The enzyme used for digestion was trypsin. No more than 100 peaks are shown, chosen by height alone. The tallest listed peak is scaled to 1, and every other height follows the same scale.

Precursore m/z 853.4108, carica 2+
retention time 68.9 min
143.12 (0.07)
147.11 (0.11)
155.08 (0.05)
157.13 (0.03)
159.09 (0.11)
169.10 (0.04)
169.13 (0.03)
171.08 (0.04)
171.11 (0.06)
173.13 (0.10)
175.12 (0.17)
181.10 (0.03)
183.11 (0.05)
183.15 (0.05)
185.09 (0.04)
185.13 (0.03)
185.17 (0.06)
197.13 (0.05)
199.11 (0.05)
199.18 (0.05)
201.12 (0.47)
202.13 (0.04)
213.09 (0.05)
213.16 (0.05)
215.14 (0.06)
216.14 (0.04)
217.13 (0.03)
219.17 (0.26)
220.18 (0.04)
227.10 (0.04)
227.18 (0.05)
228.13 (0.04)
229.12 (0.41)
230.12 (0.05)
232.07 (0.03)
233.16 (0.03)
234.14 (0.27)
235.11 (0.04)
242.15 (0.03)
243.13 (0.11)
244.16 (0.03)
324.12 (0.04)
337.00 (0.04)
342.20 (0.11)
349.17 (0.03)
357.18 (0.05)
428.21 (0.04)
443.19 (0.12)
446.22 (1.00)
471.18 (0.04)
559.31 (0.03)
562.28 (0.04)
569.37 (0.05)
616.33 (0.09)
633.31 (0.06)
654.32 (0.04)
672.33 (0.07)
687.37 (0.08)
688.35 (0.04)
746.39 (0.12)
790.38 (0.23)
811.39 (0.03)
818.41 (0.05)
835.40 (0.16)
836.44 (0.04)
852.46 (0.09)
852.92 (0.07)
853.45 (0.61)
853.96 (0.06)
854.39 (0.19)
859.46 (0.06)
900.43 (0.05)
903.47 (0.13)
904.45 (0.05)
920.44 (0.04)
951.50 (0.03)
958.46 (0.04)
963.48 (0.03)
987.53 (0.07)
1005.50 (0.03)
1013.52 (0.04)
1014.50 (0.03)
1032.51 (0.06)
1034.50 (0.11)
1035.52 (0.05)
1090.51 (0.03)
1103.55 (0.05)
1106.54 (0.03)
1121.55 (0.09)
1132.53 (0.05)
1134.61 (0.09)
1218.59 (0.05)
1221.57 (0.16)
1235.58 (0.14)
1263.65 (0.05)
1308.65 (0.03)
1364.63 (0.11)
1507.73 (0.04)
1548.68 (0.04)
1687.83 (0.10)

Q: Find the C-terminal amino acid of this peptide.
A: Lysine (K).

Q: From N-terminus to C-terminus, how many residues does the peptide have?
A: It has 16 residues.

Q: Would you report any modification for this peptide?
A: No modification to report.

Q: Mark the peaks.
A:
143.12	internal GI-CO
147.11	y1+
171.11	internal GI
185.09	internal PD-CO
199.18	internal LL-CO
201.12	a2+
202.13	a2+ isotope
213.09	internal PD
215.14	internal LE-CO
216.14	y2-H2O+
227.18	internal LL
229.12	b2+
232.07	internal CAG
234.14	y2+
242.15	internal AGI
243.13	internal LE
342.20	b3+
349.17	y3+
357.18	internal LEN
428.21	y4-H2O+
446.22	y4+
559.31	y5+
616.33	y6+
654.32	b6-H2O+
672.33	b6+
687.37	y7+
790.38	y8+
903.47	y9+
1034.50	y10+
1090.51	b10+
1121.55	y11+
1235.58	y12+
1364.63	y13+

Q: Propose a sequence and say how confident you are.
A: DLLENSMLCAGIPDSK
How sure: 99%
Runners-up: nothing close

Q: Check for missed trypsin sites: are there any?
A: It has none.

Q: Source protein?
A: Kallikrein-7 (KLK7, P49862), residues 182 to 197.

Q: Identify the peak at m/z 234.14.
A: Ion y2+ is the peak at m/z 234.14: the last 2 residues (SK), charge 1+.